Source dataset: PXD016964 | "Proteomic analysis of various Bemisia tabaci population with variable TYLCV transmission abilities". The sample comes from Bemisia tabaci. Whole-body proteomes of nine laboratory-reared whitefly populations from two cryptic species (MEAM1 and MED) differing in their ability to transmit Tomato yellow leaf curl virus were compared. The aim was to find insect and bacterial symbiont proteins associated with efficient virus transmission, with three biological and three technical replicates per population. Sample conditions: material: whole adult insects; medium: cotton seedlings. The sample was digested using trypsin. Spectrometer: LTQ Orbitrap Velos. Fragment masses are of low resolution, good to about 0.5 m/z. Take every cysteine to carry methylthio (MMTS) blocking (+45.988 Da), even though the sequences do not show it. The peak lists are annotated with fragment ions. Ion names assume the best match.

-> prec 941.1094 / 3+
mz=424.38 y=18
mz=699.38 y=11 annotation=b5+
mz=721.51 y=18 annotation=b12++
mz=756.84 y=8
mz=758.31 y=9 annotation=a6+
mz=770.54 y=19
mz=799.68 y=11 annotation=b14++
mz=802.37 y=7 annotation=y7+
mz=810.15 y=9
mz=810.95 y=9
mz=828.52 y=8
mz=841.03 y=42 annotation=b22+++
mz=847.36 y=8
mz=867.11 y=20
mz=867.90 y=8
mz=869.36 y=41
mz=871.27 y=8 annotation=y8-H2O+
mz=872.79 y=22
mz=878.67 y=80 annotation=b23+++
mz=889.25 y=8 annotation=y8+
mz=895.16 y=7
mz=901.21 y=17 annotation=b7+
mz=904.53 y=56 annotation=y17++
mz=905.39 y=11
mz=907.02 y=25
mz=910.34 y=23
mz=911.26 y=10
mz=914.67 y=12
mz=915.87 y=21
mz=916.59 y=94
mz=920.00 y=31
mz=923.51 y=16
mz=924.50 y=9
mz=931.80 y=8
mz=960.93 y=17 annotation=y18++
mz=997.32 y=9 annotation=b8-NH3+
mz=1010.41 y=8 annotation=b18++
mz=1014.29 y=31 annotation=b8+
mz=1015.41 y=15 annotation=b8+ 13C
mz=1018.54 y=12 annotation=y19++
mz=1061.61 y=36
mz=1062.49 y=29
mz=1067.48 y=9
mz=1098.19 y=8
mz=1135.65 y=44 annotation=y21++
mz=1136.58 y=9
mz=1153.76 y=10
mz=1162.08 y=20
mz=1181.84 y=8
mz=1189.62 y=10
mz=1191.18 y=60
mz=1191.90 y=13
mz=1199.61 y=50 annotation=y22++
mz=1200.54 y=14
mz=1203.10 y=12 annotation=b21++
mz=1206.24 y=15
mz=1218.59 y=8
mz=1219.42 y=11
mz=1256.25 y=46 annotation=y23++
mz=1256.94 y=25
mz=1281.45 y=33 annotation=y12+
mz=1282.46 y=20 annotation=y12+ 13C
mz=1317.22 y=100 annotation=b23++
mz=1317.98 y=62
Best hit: M[Oxidation]YIQFSDLPSKDVGYDGSTFHDLLG - confident, 99%
PTMs: oxidation on M1; Molecular formula: C127H185N29O42S; Theoretical neutral mass: 2820.2953 Da; Mass error: +3.9 ppm; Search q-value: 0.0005; Source protein: L-dopachrome isomerase (BEMITA_LOCUS6877, A0A9P0G3U9)